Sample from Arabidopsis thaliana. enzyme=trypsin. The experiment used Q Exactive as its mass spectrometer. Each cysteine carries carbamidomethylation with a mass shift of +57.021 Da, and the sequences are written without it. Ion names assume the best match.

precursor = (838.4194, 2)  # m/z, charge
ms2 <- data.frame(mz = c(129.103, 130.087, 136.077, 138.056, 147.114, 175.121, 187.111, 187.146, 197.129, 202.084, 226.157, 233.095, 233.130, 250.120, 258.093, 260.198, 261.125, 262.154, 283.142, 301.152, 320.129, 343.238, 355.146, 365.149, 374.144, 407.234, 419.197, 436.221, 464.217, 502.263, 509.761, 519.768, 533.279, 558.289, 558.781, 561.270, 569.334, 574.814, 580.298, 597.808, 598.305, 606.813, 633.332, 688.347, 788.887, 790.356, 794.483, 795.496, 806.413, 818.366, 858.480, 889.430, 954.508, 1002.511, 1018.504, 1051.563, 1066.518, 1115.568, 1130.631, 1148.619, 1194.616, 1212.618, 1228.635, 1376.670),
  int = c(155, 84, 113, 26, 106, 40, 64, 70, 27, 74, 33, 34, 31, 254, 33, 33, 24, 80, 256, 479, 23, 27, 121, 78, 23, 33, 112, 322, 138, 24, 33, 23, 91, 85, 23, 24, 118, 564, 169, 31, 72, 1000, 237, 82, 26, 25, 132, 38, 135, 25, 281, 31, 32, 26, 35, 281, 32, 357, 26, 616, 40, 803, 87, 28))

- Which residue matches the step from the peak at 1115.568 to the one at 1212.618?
  The step is 97.050; proline (P) has residue mass 97.053 and matches it.

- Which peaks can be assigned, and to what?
  y1+ 147.114; y2+ 260.198; y3+ 407.234; y5+ 633.332; y7+ 858.480; y8+ 1018.504; y8++ 509.761; y9+ 1115.568; y9++ 558.289; y10+ 1212.618; y10++ 606.813; y11++ 688.347; y13++ 788.887; b2+ 187.111; b3+ 301.152; b4+ 464.217; b5+ 561.270; b7+ 818.366; y1-H2O+ 129.103; y1-NH3+ 130.087; y3-CH4SO+ 343.238; y5-CH4SO+ 569.334; y7-CH4SO+ 794.483; y8-CH4SO+ 954.508; y9-CH4SO+ 1051.563; y10-CH4SO+ 1148.619; y10-H2O+ 1194.616; y10-CH4SO++ 574.814; y10-H2O++ 597.808; y10-NH3++ 598.305; b3-H2O+ 283.142; a4+ 436.221; a5+ 533.279; a7+ 790.356; SN internal 202.084; PK internal 226.157; YP-CO internal 233.130; PC internal 258.093; YP internal 261.125; PPC internal 355.146; SNY internal 365.149; PPCPK internal 580.298; immonium Y 136.077

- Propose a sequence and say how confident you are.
  VSNYPPCPKPEM(ox)IK - 99%

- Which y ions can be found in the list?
  y1, y2, y3, y5, y7, y8, y9, y10, y11 and y13.

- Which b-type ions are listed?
  b2, b3, b4, b5 and b7.

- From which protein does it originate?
  1-aminocyclopropane-1-carboxylate oxidase 2 (ACO2, Q41931), residues 162 to 175 (other genes whose proteins hold it: 2).

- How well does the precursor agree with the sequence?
  Expected m/z 838.4128; deviation +7.9 ppm.